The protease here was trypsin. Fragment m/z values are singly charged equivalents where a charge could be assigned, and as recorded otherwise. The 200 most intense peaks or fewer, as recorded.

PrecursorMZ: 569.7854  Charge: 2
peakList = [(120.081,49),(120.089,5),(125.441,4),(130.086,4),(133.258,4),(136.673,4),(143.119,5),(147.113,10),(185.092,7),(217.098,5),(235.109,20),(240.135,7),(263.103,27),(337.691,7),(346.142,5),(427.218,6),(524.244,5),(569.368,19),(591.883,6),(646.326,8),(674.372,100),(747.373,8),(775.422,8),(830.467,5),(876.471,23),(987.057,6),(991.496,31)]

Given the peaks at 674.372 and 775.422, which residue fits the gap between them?
The gap is 101.050, which matches threonine (T), residue mass 101.048.

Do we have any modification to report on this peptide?
Nope.

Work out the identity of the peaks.
147.11: y1 +K, 674.37: y6, 337.69: y6²⁺, 775.42: y7 +T, 876.47: y8 +T, 991.50: y9 +D, 263.10: b2 +FD, 130.09: y1-NH3, 346.14: b3-H2O, 235.11: a2, 185.09: int PS, 427.22: int PSEL, 120.08: F immonium

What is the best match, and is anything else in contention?
FDTTPSELTK
Confidence: 99%

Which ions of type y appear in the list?
y1, y6, y7, y8 and y9.

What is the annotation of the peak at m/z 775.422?
The identity of the m/z 775.422 peak is y7: the last 7 residues (TPSELTK), charge 1+.

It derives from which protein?
Oxidation resistance protein 1 (LOC118262656, A0A9R0DUQ6, Spodoptera frugiperda), residues 272 to 281 (other genes whose proteins hold it: 1).